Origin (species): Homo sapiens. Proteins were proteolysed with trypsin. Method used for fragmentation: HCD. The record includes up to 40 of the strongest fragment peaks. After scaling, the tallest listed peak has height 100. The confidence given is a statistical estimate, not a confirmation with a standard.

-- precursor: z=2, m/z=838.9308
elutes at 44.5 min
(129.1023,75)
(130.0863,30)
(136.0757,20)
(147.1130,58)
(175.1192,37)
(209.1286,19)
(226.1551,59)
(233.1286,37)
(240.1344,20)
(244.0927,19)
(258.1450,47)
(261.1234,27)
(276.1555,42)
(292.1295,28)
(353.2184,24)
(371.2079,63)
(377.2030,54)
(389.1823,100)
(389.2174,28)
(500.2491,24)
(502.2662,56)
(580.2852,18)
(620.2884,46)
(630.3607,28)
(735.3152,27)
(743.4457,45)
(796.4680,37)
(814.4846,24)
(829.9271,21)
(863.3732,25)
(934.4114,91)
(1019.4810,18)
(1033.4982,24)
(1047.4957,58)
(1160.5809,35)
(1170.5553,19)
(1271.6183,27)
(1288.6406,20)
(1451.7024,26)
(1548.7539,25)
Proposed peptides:
1. KPYQLIAQDNETEK	very high
Modifications: none; Molecular formula: C73H117N19O26; Bond coverage: 12 of 13; Residues the ladder does not order: N10-E11
Marked peaks:
y1-H2O: 129.1023
y1-NH3: 130.0863
Imm-Y: 136.0757
y1: 147.1130
b2-NH3: 209.1286
b2: 226.1551
int. PY-CO: 233.1286
int. QD: 244.0927
y2-H2O: 258.1450
int. PY: 261.1234
y2: 276.1555
int. YQ: 292.1295
b3-H2O: 371.2079
y3: 377.2030
int. PYQ: 389.1823
b3: 389.2174
b4-NH3: 500.2491
int. PYQL: 502.2662
y5: 620.2884
b5: 630.3607
y6: 735.3152
b6: 743.4457
b7-H2O: 796.4680
b7: 814.4846
parent-H2O 2+: 829.9271
y7: 863.3732
y8: 934.4114
y9: 1047.4957
y10: 1160.5809
y11-NH3: 1271.6183
y11: 1288.6406
y12: 1451.7024
y13: 1548.7539